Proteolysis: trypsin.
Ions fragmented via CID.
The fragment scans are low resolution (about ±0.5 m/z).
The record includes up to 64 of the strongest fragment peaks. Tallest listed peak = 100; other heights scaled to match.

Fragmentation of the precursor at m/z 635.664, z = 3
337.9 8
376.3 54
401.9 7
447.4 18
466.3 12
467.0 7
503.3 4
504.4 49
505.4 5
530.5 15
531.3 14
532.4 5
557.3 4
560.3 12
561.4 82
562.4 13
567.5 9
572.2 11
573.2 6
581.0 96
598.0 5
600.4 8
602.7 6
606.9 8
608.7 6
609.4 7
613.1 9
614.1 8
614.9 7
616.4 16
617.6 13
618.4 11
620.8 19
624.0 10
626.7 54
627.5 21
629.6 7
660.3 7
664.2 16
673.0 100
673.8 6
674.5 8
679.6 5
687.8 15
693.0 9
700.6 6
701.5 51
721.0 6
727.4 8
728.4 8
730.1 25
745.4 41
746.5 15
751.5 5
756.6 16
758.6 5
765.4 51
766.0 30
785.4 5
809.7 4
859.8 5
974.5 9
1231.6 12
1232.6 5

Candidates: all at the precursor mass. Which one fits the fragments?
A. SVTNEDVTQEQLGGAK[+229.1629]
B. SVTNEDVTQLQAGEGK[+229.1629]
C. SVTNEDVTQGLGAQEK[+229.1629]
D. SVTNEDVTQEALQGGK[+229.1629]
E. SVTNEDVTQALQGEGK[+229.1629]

Option A. Matching the b and y ions to the spectrum gives 17 for A, 12 for B, 12 for C, 12 for D and 12 for E.

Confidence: 99%
Ions assigned:
ion	m/z
b12 2+	673.0
y9 2+	581.0
y4	561.4
y1	376.3
b15 2+	765.4
b13 2+	701.5
y3	504.4
b7	745.4
b14 2+	730.1
y2	447.4
b12-H2O 2+	664.2
b15-H2O 2+	756.6
b11 2+	616.4
y11 2+	687.8
b7 isotope	746.5
y8 2+	530.5
y4 isotope	562.4
b11	1231.6
y7 2+	466.3
b9	974.5
y5 2+	337.9
b7-NH3	728.4
y5	674.5
b7-H2O	727.4
y6 2+	401.9
b14-H2O 2+	721.0
y3 isotope	505.4
b11 isotope	1232.6
y13 2+	809.7
a5	503.3